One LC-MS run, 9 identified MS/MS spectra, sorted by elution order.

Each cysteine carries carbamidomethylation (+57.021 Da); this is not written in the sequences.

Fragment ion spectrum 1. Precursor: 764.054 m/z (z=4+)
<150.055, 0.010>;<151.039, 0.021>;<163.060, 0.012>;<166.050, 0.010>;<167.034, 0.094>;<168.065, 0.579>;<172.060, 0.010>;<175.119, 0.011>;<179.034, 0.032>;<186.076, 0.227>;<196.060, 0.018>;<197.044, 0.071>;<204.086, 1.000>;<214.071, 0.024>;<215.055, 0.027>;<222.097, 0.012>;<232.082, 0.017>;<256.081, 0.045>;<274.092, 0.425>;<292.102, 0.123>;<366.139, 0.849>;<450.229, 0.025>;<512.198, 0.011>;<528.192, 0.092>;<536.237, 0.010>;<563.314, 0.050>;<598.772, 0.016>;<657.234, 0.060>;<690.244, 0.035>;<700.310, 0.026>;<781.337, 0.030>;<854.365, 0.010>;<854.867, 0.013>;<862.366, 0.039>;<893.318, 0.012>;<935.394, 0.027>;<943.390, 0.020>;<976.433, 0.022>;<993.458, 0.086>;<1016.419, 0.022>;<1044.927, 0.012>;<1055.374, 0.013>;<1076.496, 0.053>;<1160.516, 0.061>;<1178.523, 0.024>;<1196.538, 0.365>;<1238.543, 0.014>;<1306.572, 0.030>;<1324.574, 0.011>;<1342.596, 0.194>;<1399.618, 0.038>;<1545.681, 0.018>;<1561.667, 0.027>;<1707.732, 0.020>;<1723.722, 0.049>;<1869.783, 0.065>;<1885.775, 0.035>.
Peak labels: 204.086 -> oxonium HexNAc | 366.139 -> oxonium HexHexNAc | 168.065 -> oxonium HexNAc-2H2O | 274.092 -> oxonium NeuAc-H2O | 1196.538 -> Y1 | 186.076 -> oxonium HexNAc-H2O | 1342.596 -> Y1+Fuc | 292.102 -> oxonium NeuAc | 528.192 -> oxonium Hex2HexNAc | 993.458 -> Y0 | 657.234 -> oxonium HexHexNAcNeuAc | 563.314 -> y5 | 1723.722 -> Y4 | 862.366 -> Y4²⁺ | 1399.618 -> Y2 | 1885.775 -> Y5 | 781.337 -> Y3²⁺ | 1561.667 -> Y3 | 700.310 -> Y2²⁺ | 450.229 -> y4 | 943.390 -> Y5²⁺ | 1545.681 -> Y2+Fuc | 598.772 -> Y1²⁺ | 512.198 -> oxonium HexHexNAcFuc | 175.119 -> y1
Rank 1: N[+2059.7349]NSDISSTR - fairly confident, 90%
Formula: C116H193N19O75
Order not shown by the fragments: N1-D4, S6-T8

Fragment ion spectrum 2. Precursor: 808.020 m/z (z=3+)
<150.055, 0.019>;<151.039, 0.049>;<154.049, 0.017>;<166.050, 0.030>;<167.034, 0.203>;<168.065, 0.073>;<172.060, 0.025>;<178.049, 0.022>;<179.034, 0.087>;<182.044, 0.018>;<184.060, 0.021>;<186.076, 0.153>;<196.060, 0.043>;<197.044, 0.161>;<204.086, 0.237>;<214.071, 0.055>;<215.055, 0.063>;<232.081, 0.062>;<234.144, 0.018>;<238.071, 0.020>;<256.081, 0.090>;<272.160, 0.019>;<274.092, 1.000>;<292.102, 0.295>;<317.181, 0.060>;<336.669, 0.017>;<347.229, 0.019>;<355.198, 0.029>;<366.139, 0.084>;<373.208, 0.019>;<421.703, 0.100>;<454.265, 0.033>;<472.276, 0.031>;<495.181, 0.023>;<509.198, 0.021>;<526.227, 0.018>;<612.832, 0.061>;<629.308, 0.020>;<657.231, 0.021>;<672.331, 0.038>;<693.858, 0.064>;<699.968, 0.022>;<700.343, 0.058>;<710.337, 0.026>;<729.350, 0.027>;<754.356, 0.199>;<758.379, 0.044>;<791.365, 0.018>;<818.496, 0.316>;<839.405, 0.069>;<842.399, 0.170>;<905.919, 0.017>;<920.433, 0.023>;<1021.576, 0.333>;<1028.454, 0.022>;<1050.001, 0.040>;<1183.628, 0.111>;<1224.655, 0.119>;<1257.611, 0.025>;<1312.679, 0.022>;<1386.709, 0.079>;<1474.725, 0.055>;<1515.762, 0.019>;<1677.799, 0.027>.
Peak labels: 274.092 -> oxonium NeuAc-H2O | 1021.576 -> Y1 | 818.496 -> Y0 | 292.102 -> oxonium NeuAc | 204.086 -> oxonium HexNAc | 186.076 -> oxonium HexNAc-H2O | 366.139 -> oxonium HexHexNAc | 168.065 -> oxonium HexNAc-2H2O | 454.265 -> b5-H2O | 472.276 -> b5 | 355.198 -> b4-H2O | 657.231 -> oxonium HexHexNAcNeuAc | 272.160 -> b3 | 347.229 -> y3 | 373.208 -> b4 | 234.144 -> y2
Rank 1: VATTVISK with O-linked sugar of composition HexNAc2Hex2NeuAc3 (+1603.551 Da); the site is not settled - fairly confident, 90%

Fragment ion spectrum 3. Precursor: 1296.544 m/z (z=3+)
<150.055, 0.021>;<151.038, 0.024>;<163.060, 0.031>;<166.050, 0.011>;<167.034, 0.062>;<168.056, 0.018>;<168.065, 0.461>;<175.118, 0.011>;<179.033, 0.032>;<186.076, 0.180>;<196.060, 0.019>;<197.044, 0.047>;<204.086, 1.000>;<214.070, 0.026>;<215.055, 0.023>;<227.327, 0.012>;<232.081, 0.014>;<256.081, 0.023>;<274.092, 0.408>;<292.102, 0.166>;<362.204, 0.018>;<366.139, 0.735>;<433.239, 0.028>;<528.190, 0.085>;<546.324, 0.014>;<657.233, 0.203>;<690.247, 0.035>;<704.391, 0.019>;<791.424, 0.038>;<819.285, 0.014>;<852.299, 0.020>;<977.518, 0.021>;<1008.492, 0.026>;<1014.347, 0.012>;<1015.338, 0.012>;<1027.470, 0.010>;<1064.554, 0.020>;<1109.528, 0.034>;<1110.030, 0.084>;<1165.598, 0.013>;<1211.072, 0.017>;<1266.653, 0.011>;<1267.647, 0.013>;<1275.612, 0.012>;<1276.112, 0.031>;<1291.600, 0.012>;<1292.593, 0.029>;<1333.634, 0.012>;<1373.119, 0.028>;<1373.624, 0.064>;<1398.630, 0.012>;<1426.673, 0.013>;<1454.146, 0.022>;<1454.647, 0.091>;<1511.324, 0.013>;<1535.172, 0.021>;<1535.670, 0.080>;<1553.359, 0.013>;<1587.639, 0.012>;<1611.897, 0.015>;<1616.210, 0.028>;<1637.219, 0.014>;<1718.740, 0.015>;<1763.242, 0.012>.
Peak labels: 204.086 -> oxonium HexNAc | 366.139 -> oxonium HexHexNAc | 168.065 -> oxonium HexNAc-2H2O | 274.092 -> oxonium NeuAc-H2O | 657.233 -> oxonium HexHexNAcNeuAc | 186.076 -> oxonium HexNAc-H2O | 292.102 -> oxonium NeuAc | 528.190 -> oxonium Hex2HexNAc | 1110.030 -> Y1²⁺ M+1 | 1373.624 -> Y4²⁺ M+1 | 791.424 -> y8 | 1109.528 -> Y1²⁺ | 433.239 -> y4 | 1373.119 -> Y4²⁺ | 1454.146 -> Y5²⁺ | 977.518 -> y10 | 1064.554 -> y11 | 704.391 -> y7 | 362.204 -> y3 | 1211.072 -> Y2²⁺ | 546.324 -> y5 | 1165.598 -> y12 | 1426.673 -> y14 | 1267.647 -> y13 M+1 | 1398.630 -> b13 | 1266.653 -> y13
Rank 1: VIDFN[+1872.6505]CTTSSVSSALANTK - fairly confident, 90%
Formula: C155H255N27O85S
Order not shown by the fragments: V1-N5, S10-V11, N17-K19

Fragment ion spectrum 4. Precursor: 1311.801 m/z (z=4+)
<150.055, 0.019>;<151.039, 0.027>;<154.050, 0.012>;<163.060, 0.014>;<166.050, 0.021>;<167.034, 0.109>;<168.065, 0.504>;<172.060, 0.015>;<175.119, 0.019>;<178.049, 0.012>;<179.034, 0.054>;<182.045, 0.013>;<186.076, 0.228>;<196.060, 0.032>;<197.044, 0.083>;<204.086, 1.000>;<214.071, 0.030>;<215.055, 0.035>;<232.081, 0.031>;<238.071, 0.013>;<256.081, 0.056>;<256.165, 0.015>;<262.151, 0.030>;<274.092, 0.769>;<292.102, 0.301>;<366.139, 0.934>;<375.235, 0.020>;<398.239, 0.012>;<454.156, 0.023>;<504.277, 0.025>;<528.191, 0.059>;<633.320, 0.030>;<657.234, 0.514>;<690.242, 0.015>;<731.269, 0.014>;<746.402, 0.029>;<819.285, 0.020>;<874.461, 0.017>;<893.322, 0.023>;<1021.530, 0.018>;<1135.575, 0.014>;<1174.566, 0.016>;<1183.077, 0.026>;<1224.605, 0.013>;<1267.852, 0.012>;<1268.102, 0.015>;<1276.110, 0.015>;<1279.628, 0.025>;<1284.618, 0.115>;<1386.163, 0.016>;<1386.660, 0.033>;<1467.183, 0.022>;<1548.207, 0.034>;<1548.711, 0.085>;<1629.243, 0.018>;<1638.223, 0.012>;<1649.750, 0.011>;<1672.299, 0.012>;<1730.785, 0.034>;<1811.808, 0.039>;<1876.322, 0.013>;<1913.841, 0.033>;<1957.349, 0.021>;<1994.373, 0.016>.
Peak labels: 204.086 -> oxonium HexNAc | 366.139 -> oxonium HexHexNAc | 274.092 -> oxonium NeuAc-H2O | 657.234 -> oxonium HexHexNAcNeuAc | 168.065 -> oxonium HexNAc-2H2O | 292.102 -> oxonium NeuAc | 186.076 -> oxonium HexNAc-H2O | 1284.618 -> Y1²⁺ | 1548.711 -> Y4²⁺ M+1 | 528.191 -> oxonium Hex2HexNAc | 1548.207 -> Y4²⁺ | 1386.660 -> Y2²⁺ M+1 | 262.151 -> y2 | 633.320 -> y5 | 746.402 -> y6 | 1183.077 -> Y0²⁺ | 504.277 -> y4 | 1279.628 -> y11 | 1467.183 -> Y3²⁺ | 375.235 -> y3 | 175.119 -> y1 | 1629.243 -> Y5²⁺ | 1021.530 -> y8 | 874.461 -> y7 | 1386.163 -> Y2²⁺ | 256.165 -> b3 | 1135.575 -> y9 | 398.239 -> b5
Rank 1: AALAAFNAQNNGSNFQLEEISR with an N-glycan of about 2879 Da, composition not settled - fairly confident, 90%

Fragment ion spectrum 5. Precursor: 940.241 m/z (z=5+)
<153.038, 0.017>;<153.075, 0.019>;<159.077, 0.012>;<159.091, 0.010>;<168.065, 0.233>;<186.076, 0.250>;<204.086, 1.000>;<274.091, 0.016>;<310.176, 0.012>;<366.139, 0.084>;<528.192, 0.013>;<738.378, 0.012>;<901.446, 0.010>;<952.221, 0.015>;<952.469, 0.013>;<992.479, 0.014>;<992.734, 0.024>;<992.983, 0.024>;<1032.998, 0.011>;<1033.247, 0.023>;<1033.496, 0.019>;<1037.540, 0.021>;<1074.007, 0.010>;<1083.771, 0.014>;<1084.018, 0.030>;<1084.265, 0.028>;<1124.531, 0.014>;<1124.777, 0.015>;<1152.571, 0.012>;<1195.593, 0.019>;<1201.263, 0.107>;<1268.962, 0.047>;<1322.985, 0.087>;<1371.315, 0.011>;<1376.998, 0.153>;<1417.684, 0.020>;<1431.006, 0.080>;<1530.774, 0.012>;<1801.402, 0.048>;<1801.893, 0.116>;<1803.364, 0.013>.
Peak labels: 204.086 -> oxonium HexNAc | 186.076 -> oxonium HexNAc-H2O | 168.065 -> oxonium HexNAc-2H2O | 1376.998 -> Y4³⁺ | 1801.893 -> Y1²⁺ M+1 | 1201.263 -> Y1³⁺ | 1322.985 -> Y3³⁺ | 366.139 -> oxonium HexHexNAc | 1431.006 -> Y5³⁺ | 1801.402 -> Y1²⁺ | 1268.962 -> Y2³⁺ | 992.983 -> Y3⁴⁺ M+2 | 992.734 -> Y3⁴⁺ M+1 | 1033.247 -> Y4⁴⁺ M+1 | 1037.540 -> y8 | 1417.684 -> y11 | 1033.496 -> Y4⁴⁺ M+2 | 992.479 -> Y3⁴⁺ | 528.192 -> oxonium Hex2HexNAc | 310.176 -> y2 | 738.378 -> y6 | 1152.571 -> y9 | 1530.774 -> y12 | 1032.998 -> Y4⁴⁺ | 159.091 -> imm(W)
Rank 1: EEQYN[+1298.4760]STYRVVSVLTVLHQDWLNGKEYK - fairly confident, 90%
Formula: C203H314N44O83
Order not shown by the fragments: E1-V16, H18-Q19, W21-L22, N23-E26, Y27-K28

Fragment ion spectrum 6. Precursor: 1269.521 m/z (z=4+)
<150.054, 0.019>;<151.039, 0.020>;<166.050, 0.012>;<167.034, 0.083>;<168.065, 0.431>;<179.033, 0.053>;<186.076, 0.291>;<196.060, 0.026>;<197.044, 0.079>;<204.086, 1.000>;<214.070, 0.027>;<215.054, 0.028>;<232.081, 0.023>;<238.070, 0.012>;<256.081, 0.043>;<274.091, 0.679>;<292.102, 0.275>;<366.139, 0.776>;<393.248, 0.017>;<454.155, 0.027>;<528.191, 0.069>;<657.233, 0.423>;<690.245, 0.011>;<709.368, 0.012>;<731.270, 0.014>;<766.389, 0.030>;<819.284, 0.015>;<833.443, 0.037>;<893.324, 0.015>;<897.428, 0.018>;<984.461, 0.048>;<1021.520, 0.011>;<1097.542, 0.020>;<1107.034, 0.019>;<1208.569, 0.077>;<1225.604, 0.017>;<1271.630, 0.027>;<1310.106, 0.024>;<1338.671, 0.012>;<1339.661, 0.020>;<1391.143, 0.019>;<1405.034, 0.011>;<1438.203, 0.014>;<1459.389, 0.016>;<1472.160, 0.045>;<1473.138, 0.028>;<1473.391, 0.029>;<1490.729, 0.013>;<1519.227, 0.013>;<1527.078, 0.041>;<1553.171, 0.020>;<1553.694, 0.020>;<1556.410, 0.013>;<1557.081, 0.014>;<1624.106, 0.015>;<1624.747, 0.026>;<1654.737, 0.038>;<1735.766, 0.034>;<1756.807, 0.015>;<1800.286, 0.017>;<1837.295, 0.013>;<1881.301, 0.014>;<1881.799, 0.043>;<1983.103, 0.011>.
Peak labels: 204.086 -> oxonium HexNAc | 366.139 -> oxonium HexHexNAc | 274.091 -> oxonium NeuAc-H2O | 168.065 -> oxonium HexNAc-2H2O | 657.233 -> oxonium HexHexNAcNeuAc | 186.076 -> oxonium HexNAc-H2O | 292.102 -> oxonium NeuAc | 1208.569 -> y11-NH3 | 528.191 -> oxonium Hex2HexNAc | 984.461 -> y9 | 1472.160 -> Y4²⁺ | 766.389 -> y7 | 1310.106 -> Y2²⁺ | 1097.542 -> y10 | 1107.034 -> Y0²⁺ | 1391.143 -> Y3²⁺ | 897.428 -> y8 | 1225.604 -> y11 | 393.248 -> y3 | 1756.807 -> y16 | 709.368 -> y6
Rank 1: TLN[+2861.0001]QSSDELQLSMGNAMFVK picked at isotope +1 - fairly confident, 90%
Formula: C202H329N33O112S2
Order not shown by the fragments: T1-Q4, S5-L9, N15-M17, F18-K20

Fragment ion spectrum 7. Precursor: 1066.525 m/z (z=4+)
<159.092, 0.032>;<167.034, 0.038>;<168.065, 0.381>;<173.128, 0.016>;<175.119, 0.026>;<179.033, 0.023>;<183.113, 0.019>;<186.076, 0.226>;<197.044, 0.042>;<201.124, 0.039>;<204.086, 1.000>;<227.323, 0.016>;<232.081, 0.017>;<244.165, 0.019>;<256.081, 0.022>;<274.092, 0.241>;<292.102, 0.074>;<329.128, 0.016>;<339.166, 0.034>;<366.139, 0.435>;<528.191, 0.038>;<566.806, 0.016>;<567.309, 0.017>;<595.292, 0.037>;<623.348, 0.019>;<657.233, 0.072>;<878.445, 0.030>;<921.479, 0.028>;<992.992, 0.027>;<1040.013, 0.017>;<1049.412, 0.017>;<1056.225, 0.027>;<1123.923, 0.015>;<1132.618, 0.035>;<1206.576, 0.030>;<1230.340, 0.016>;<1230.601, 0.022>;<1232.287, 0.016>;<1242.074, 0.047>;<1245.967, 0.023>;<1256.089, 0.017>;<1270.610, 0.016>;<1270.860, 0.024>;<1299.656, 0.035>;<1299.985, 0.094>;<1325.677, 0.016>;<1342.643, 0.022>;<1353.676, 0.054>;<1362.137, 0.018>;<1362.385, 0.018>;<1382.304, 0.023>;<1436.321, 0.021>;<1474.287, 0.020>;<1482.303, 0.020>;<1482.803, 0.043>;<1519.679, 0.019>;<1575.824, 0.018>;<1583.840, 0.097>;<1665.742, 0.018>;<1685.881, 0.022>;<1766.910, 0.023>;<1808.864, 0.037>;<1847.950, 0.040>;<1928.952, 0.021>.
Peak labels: 204.086 -> oxonium HexNAc | 366.139 -> oxonium HexHexNAc | 168.065 -> oxonium HexNAc-2H2O | 186.076 -> oxonium HexNAc-H2O | 1583.840 -> Y1²⁺ | 1482.803 -> Y0²⁺ M+1 | 201.124 -> b2 | 528.191 -> oxonium Hex2HexNAc | 1132.618 -> b10 | 921.479 -> y8 | 1056.225 -> Y1³⁺ | 175.119 -> y1 | 1482.303 -> Y0²⁺ | 183.113 -> b2-H2O | 623.348 -> b11²⁺ | 567.309 -> b10²⁺ M+1 | 173.128 -> a2 | 1325.677 -> y24²⁺ | 566.806 -> b10²⁺ | 1123.923 -> Y2³⁺
Rank 1: LSLHRPALEDLLLGSEANLTCTLTGLR, glycosylated (about 1298 Da of glycan, composition uncertain), taking the precursor as the M+1 isotope peak - fairly confident, 90%

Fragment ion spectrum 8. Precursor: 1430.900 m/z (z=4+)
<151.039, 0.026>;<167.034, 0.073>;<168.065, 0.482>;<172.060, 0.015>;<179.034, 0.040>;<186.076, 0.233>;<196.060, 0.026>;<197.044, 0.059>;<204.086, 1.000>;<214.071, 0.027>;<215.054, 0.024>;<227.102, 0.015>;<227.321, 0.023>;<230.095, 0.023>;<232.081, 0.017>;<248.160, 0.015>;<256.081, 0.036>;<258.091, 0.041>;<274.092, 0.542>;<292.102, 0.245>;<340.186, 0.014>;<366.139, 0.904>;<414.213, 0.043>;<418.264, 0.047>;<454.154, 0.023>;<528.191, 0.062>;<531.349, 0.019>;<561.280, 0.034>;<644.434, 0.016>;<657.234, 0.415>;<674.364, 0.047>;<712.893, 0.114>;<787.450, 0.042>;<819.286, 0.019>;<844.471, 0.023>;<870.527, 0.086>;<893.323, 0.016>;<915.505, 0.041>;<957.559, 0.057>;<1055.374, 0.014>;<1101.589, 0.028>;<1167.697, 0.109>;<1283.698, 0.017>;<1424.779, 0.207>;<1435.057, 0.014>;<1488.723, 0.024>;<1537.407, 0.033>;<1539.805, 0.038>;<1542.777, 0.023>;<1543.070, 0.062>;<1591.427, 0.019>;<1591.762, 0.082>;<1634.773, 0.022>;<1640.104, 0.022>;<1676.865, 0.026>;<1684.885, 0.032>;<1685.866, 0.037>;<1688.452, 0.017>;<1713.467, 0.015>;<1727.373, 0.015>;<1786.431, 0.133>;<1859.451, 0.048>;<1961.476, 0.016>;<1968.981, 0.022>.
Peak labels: 204.086 -> oxonium HexNAc | 366.139 -> oxonium HexHexNAc | 274.092 -> oxonium NeuAc-H2O | 168.065 -> oxonium HexNAc-2H2O | 657.234 -> oxonium HexHexNAcNeuAc | 292.102 -> oxonium NeuAc | 186.076 -> oxonium HexNAc-H2O | 1424.779 -> y13 | 1786.431 -> Y1²⁺ | 712.893 -> y13²⁺ | 1167.697 -> y11 | 870.527 -> y8 | 528.191 -> oxonium Hex2HexNAc | 957.559 -> y9 | 1859.451 -> Y1+Fuc²⁺ | 418.264 -> y4 | 674.364 -> b5 | 414.213 -> b3 | 787.450 -> b6 | 258.091 -> int. PC | 915.505 -> b8 | 1539.805 -> y14 | 561.280 -> b4 | 1684.885 -> Y0²⁺ | 1101.589 -> b9 | 844.471 -> b7 | 230.095 -> int. PC-CO | 1968.981 -> Y3²⁺ | 531.349 -> y5 | 1283.698 -> b11-H2O | 644.434 -> y6 | 227.102 -> int. PE | 248.160 -> y2 | 340.186 -> int. PEL
Rank 1: LYHFLLGAWSLN[+2350.8304]ATELDPCPLSPELLGLTK picked at isotope +1 - fairly confident, 90%
Formula: C247H388N42O109S
Order not shown by the fragments: L1-H3, S10-L16, P18-C19, P20-L21, P23-E24, G27-L28, T29-K30

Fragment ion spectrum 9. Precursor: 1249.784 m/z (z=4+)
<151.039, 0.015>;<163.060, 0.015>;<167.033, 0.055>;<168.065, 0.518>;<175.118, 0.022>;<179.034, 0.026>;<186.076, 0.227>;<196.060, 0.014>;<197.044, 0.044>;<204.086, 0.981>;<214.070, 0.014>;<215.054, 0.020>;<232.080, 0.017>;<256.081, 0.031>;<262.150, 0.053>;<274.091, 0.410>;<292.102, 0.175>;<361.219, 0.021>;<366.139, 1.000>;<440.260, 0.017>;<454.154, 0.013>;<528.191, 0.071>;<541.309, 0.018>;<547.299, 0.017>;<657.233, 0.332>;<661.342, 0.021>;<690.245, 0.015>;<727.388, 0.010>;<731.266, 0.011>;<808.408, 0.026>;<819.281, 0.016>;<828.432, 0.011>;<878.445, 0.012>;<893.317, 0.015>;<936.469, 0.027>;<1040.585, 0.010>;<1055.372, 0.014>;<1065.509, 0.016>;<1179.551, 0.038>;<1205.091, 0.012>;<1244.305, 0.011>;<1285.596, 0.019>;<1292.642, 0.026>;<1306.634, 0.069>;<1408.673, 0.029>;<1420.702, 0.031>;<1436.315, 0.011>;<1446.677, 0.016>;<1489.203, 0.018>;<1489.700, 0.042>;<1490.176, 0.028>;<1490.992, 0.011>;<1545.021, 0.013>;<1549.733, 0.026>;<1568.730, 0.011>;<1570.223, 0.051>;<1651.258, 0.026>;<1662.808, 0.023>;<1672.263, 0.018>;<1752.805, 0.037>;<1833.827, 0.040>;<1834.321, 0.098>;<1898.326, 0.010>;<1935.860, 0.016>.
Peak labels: 366.139 -> oxonium HexHexNAc | 204.086 -> oxonium HexNAc | 168.065 -> oxonium HexNAc-2H2O | 274.091 -> oxonium NeuAc-H2O | 657.233 -> oxonium HexHexNAcNeuAc | 186.076 -> oxonium HexNAc-H2O | 292.102 -> oxonium NeuAc | 528.191 -> oxonium Hex2HexNAc | 1306.634 -> Y1²⁺ | 262.150 -> y2 | 1570.223 -> Y4²⁺ | 1489.700 -> Y3²⁺ M+1 | 1179.551 -> y9 | 1420.702 -> y11 | 936.469 -> y7 | 1549.733 -> y12 | 1292.642 -> y10 | 1651.258 -> Y5²⁺ | 808.408 -> y6 | 1662.808 -> y13 | 175.118 -> y1 | 361.219 -> y3 | 661.342 -> y5 | 1489.203 -> Y3²⁺ | 547.299 -> y4 | 1065.509 -> y8 | 1205.091 -> Y0²⁺
Rank 1: MLNTSSLLEQLNEQFNWVSR, glycosylated (about 2587 Da of glycan, composition uncertain) - fairly confident, 90%

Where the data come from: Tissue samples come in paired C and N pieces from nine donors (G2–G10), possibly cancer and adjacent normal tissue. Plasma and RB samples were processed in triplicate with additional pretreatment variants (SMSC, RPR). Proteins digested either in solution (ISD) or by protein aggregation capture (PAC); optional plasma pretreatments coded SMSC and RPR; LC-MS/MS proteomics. Digested with trypsin. Spectra were acquired by HCD fragmentation.